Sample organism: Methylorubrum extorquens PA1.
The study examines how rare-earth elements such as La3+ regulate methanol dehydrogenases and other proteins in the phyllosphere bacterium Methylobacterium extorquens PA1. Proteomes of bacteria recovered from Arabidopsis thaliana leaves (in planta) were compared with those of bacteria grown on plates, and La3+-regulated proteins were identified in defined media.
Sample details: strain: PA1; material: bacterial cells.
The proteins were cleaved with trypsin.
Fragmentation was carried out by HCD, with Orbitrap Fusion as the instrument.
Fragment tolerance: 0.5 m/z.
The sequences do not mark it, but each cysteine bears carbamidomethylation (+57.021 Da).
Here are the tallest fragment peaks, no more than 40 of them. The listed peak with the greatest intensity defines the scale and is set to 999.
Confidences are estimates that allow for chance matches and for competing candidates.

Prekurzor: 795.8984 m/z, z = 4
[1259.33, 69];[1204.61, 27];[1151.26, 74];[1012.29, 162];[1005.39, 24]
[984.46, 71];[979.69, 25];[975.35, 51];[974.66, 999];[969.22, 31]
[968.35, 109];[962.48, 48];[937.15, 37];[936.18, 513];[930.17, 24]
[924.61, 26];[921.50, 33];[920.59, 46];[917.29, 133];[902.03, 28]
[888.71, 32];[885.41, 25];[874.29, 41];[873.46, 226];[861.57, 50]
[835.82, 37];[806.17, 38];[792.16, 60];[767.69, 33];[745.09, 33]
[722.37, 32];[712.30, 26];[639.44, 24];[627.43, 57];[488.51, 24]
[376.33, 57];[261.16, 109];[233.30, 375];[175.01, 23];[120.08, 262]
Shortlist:
1) FLDGMTTDDAFKAVADRLEGETLGNAPVAR: 90%
Modified residues: none
Monoisotopic mass: 3179.5557 Da
Precursor error: +2.8 ppm
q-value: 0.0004
Source protein: Leucine--tRNA ligase (leuS, B7KV50)
Species: Methylorubrum extorquens
Order not fixed by the main ion series: T6-D8, D9-G24, N25-A29
Ion assignments: {"120.08": "Imm-F", "175.01": "y1", "233.30": "a2", "261.16": "b2", "376.33": "b3", "627.43": "y6", "767.69": "y22^3+", "873.46": "y25^3+", "917.29": "y26^3+", "936.18": "y27^3+", "968.35": "y28-H2O^3+ or a9", "1012.29": "y29^3+"}